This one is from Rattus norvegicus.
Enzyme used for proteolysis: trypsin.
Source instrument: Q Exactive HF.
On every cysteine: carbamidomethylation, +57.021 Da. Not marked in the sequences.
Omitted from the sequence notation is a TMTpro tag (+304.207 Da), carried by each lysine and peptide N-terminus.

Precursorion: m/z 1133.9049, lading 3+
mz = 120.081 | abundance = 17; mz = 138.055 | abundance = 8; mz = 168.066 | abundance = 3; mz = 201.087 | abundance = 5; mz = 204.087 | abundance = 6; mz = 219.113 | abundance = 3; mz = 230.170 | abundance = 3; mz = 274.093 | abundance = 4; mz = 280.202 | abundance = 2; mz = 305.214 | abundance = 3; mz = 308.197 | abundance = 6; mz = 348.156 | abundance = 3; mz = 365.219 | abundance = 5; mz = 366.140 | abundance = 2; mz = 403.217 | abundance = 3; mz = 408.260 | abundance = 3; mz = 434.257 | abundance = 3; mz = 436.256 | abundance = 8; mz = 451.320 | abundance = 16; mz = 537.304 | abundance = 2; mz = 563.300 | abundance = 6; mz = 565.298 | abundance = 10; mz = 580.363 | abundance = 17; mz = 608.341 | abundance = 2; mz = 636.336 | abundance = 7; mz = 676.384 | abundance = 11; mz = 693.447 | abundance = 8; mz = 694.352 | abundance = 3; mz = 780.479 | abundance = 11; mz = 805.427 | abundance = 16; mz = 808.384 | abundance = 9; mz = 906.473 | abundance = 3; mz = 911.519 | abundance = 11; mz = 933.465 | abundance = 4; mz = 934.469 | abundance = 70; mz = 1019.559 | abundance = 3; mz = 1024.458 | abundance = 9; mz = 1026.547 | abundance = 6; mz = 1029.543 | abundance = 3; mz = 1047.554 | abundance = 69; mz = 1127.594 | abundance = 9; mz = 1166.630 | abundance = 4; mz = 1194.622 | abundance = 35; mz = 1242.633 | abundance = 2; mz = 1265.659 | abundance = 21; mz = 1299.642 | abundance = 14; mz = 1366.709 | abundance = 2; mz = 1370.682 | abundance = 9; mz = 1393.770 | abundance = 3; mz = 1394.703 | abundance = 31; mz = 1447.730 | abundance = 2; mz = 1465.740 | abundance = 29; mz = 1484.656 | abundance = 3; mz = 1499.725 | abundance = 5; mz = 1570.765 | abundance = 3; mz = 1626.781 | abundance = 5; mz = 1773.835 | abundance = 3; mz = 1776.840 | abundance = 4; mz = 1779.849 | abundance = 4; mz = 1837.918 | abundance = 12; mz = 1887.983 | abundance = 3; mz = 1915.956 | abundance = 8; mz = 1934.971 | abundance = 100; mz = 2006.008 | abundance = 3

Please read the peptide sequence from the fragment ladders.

The precursor sits at m/z 1133.9049 with charge 3+, so the neutral mass is 3398.693 Da.

y ladder from the C-terminus, baseline water + proton = 19.018:
y1 451.320: +432.302 = K(+304.21)
y2 580.363: +129.043 = E
y3 693.447: +113.084 = L/I
y4 780.479: +87.032 = S
y5 911.519: +131.040 = M
y6 1026.547: +115.028 = D
y7 1127.594: +101.047 = T
y9 1299.642: +172.048 = a gap, perhaps D + G
y10 1370.682: +71.040 = A
y11 1499.725: +129.043 = E
y12 1570.765: +71.040 = A
y ion 1837.918: +267.153 = a gap, left open
y ion 1934.971: +97.053 = P
y ion 2006.008: +71.037 = A
Going from the last y ion to the whole peptide (MH+): 1393.69 = a gap, left open

b ions, from the N-terminus, starting at a proton (1.007):
b1 434.257: +433.250 = E with the terminal +304.21
b2 563.300: +129.043 = E
b3 676.384: +113.084 = L/I
b4 805.427: +129.043 = E
b5 934.469: +129.042 = E
b6 1047.554: +113.085 = L/I
b7 1194.622: +147.068 = F
b8 1265.659: +71.037 = A
b9 1394.703: +129.044 = E
b10 1465.740: +71.037 = A

Combined: EELEELFAEAP<gap 267.153>AEA<gap 172.048>TDMSLEK. These steps give only the mass of each gap. I and L are not distinguished.

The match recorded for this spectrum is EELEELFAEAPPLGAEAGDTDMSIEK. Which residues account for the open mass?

Gap 267.153 -> PLG (267.158)
Gap 172.048 -> GD (172.048)
Total: 3398.694 Da calculated, 3398.693 Da from the precursor.

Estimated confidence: 0.99
Peak assignments:
| m/z | ion |
|---|---|
| 120.081 | imm F |
| 201.087 | internal AE |
| 219.113 | internal FA |
| 305.214 | whole tag |
| 308.197 | internal PPL |
| 348.156 | internal FAE |
| 365.219 | internal PPLG |
| 434.257 | b1 |
| 436.256 | internal PPLGA |
| 451.320 | y1 |
| 563.300 | b2 |
| 565.298 | internal PPLGAE |
| 580.363 | y2 |
| 676.384 | b3 |
| 693.447 | y3 |
| 780.479 | y4 |
| 805.427 | b4 |
| 906.473 | a5 |
| 911.519 | y5 |
| 934.469 | b5 |
| 1019.559 | a6 |
| 1026.547 | y6 |
| 1029.543 | b6-18 |
| 1047.554 | b6 |
| 1127.594 | y7 |
| 1166.630 | a7 |
| 1194.622 | b7 |
| 1265.659 | b8 |
| 1299.642 | y9 |
| 1366.709 | a9 |
| 1370.682 | y10 |
| 1394.703 | b9 |
| 1447.730 | b10-18 |
| 1465.740 | b10 |
| 1499.725 | y11 |
| 1570.765 | y12 |
| 1837.918 | y15 |
| 1934.971 | y16 |
| 2006.008 | y17 |